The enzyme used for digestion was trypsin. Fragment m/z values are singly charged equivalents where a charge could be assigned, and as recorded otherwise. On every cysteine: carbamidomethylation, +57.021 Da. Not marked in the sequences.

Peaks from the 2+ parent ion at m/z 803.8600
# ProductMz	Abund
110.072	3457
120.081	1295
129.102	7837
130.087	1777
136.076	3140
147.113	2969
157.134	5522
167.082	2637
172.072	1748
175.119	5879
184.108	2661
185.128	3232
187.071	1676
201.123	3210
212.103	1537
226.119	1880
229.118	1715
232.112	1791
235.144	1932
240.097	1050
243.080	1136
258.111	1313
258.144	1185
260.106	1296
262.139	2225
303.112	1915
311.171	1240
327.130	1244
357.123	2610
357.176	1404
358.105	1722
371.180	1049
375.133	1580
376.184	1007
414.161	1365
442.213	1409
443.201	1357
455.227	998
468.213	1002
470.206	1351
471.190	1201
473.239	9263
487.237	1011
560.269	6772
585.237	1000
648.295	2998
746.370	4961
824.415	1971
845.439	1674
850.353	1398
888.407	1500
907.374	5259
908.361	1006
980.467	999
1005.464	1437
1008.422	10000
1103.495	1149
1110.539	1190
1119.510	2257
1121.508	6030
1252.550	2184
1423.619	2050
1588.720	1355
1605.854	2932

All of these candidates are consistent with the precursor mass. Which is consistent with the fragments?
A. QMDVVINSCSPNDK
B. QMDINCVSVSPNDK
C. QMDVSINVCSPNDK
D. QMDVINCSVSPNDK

Candidate B. For the b and y ions, the match counts are 7 for A, 11 for B, 7 for C and 8 for D.

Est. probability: 99%
Labelled peaks: 129.102 is y1-H2O, 130.087 is y1-NH3, 147.113 is y1, 232.112 is a2, 243.080 is b2-NH3, 260.106 is b2, 262.139 is y2, 327.130 is int(PND), 357.123 is b3-H2O, 358.105 is b3-NH3, 375.133 is b3, 376.184 is y3, 414.161 is int(SPND), 455.227 is y4-H2O, 470.206 is b4-H2O, 471.190 is b4-NH3, 473.239 is y4, 487.237 is int(INCV), 560.269 is y5, 585.237 is b5-NH3, 746.370 is y7, 845.439 is y8, 1005.464 is y9, 1119.510 is y10